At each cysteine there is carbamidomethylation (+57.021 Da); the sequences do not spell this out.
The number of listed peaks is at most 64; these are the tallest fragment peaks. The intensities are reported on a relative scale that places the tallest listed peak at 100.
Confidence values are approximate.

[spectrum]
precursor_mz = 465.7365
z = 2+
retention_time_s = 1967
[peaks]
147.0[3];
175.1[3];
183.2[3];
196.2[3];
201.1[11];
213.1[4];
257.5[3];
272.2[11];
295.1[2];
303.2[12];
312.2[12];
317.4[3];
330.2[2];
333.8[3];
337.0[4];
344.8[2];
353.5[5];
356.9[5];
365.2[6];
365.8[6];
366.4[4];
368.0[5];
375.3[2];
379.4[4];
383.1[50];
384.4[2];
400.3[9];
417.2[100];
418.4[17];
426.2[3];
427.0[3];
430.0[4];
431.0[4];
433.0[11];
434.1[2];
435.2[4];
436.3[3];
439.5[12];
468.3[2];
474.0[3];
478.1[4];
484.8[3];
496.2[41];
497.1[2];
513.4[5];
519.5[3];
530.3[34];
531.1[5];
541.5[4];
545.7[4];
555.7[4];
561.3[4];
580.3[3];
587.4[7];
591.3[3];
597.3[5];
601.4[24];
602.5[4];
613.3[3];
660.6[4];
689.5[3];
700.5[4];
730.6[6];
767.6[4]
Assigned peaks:
mz,ion
175.1,y1
303.2,y2
417.2,y3
530.3,y4
601.4,y5
201.1,b2
330.2,b3
400.3,y3-17
312.2,b3-18
383.1,b4-18
496.2,b5-18
418.4,y3 13C
497.1,b5-18 13C
602.5,y5 13C
Suggested sequence: EAEALNQR
Match confidence: 99%
Could also be: none in contention
PTMs: none; Elemental formula: C37H63N13O15; Mass error: +1.9 ppm; Matched intensity: 61%; Taxon: Bos taurus; Neutral mass: 929.458 Da; Residues the ladder does not order: E1-A2

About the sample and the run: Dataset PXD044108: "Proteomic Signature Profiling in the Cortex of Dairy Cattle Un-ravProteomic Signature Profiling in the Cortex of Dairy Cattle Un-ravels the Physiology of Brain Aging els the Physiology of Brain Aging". The biological source of the sample is Bos taurus. Sample conditions: material: brain cortex; health: healthy; treatment: adult (7-12 years). Protease for the digest: trypsin. MS instrument: LTQ Orbitrap | fragmentation: CID. Fragment tolerance: 0.5 m/z.